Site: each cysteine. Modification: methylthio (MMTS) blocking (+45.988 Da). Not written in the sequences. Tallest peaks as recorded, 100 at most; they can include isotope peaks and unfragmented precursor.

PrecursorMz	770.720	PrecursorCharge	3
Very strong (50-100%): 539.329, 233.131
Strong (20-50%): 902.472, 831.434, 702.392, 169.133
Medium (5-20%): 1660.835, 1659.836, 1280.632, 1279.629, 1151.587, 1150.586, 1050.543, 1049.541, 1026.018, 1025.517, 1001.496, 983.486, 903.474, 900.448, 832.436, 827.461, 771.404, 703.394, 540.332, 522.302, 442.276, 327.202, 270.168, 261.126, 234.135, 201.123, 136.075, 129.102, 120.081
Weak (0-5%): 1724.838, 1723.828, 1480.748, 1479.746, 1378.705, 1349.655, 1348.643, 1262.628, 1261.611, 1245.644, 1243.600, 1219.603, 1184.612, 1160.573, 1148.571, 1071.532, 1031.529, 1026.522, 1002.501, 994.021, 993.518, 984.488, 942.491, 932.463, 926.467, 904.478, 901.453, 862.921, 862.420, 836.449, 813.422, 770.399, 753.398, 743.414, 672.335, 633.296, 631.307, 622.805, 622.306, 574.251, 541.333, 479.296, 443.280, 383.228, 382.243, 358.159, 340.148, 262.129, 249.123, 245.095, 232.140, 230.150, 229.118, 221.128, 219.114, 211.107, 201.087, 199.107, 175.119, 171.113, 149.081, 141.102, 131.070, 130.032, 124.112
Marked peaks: 175.119 is y1 +R, 232.140 is y2 +G, 442.276 is y4 +PL, 539.329 is y5 +P, 270.168 is y5++, 702.392 is y6 +Y, 831.434 is y7 +E, 902.472 is y8 +A, 1049.541 is y9 +F, 1150.586 is y10 +T, 1279.629 is y11 +E, 1378.705 is y12 +V, 1723.828 is y15 +PM[+15.9949]T, 862.420 is y15++, 926.467 is y16++ +K, 1025.517 is y18++ +PT, 261.126 is b2 +M[+15.9949]I, 932.463 is b8, 1031.529 is b9 +V, 1160.573 is b10 +E, 1261.611 is b11 +T, 631.307 is b11++, 522.302 is y5-NH3, 813.422 is y7-H2O, 1659.836 is y15-CH4SO, 993.518 is y18-CH4SO++, 1243.600 is b11-H2O, 622.306 is b11-H2O++, 233.131 is a2, 171.113 is int. LG, 199.107 is int. PT, 201.087 is int. AE, 201.123 is int. TV, 219.114 is int. FA, 221.128 is int. TF-CO, 230.150 is int. TK, 245.095 is int. PM[+15.9949], 249.123 is int. TF, 327.202 is int. PTK, 574.251 is int. PM[+15.9949]TVE, 672.335 is int. PTKPM[+15.9949]T, 120.081 is imm. F, 136.075 is imm. Y, 234.135 is a2 isotope, 262.129 is b2 isotope, 443.280 is y4 isotope, 540.332 is y5 isotope, 541.333 is y5 2nd isotope, 622.805 is b11-H2O++ isotope, 703.394 is y6 isotope, 832.436 is y7 isotope, 862.921 is y15++ isotope, 903.474 is y8 isotope, 904.478 is y8 2nd isotope, 994.021 is y18-CH4SO++ isotope, 1026.018 is y18++ isotope, 1026.522 is y18++ 2nd isotope, 1050.543 is y9 isotope, 1151.587 is y10 isotope, 1280.632 is y11 isotope, 1660.835 is y15-CH4SO isotope, 1724.838 is y15 isotope
Possible sequences:
* M[+15.9949]IPTKPM[+15.9949]TVETFAEYPPLGR: 0.99
Modified residues: oxidation on M1 and oxidation on M7 | Monoisotopic mass: 2309.1436 Da | Backbone bonds with an ion: 14 of 19 | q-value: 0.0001
Looks chimeric with: EVELEDPVENIGAK (2+), giving 229.118 is b2, 358.159 is b3, 827.461 is y8, 942.491 is y9, 1071.532 is y10, 1184.612 is y11

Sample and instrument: Sample organism: Marchantia polymorpha. Digestion: trypsin. Fragmentation: HCD; instrument: Orbitrap Exploris 480.